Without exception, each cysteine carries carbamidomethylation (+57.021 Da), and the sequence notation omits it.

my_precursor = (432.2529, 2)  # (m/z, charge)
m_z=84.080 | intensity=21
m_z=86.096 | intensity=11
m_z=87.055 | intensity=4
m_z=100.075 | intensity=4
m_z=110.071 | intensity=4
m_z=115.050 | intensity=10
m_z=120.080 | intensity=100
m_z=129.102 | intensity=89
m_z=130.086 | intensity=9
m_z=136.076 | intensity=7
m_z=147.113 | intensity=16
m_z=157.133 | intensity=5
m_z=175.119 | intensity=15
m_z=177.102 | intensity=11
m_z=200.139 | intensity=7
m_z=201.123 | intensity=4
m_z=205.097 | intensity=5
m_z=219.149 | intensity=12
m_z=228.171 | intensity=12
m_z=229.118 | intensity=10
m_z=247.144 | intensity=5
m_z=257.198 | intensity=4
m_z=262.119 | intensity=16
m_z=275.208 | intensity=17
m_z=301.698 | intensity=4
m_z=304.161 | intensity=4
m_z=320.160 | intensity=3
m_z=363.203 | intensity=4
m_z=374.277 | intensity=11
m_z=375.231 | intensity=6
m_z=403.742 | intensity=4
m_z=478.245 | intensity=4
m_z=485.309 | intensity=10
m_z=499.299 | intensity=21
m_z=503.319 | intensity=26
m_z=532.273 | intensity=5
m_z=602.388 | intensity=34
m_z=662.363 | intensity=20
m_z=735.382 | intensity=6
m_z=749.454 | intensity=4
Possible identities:
- GGFVEVKK (confidence 99%)
Modifications: none | Theoretical neutral mass: 862.4913 Da | Explained intensity: 79% | Backbone bonds with an ion: 7 of 7 | Neutral mass: 862.491 Da
Interpreted peaks: 147.113 -> y1 | 275.208 -> y2 | 374.277 -> y3 | 503.319 -> y4 | 602.388 -> y5 | 301.698 -> y5²⁺ | 749.454 -> y6 | 375.231 -> y6²⁺ | 403.742 -> y7²⁺ | 115.050 -> b2 | 262.119 -> b3 | 129.102 -> y1-H2O | 130.086 -> y1-NH3 | 257.198 -> y2-H2O | 485.309 -> y4-H2O | 87.055 -> a2 | 177.102 -> GF-CO internal | 201.123 -> VE-CO internal | 205.097 -> GF internal | 219.149 -> FV-CO internal | 228.171 -> VK internal | 229.118 -> VE internal | 247.144 -> FV internal | 84.080 -> immonium K-NH3 | 120.080 -> immonium F

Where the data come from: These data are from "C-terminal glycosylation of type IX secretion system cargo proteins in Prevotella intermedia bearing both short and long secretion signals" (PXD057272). Origin (species): Prevotella intermedia ATCC 25611 = DSM 20706. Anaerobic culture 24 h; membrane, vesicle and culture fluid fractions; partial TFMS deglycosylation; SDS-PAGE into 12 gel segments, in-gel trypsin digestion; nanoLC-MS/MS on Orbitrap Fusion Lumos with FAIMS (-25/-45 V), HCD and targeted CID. Recorded for this sample: strain: ATCC 25611; medium: brain-heart infusion and tryptic soy broth with hemin, vitamin K and cysteine; time: 24 h growth. Digestion was done with trypsin. Acquired on Orbitrap Fusion Lumos.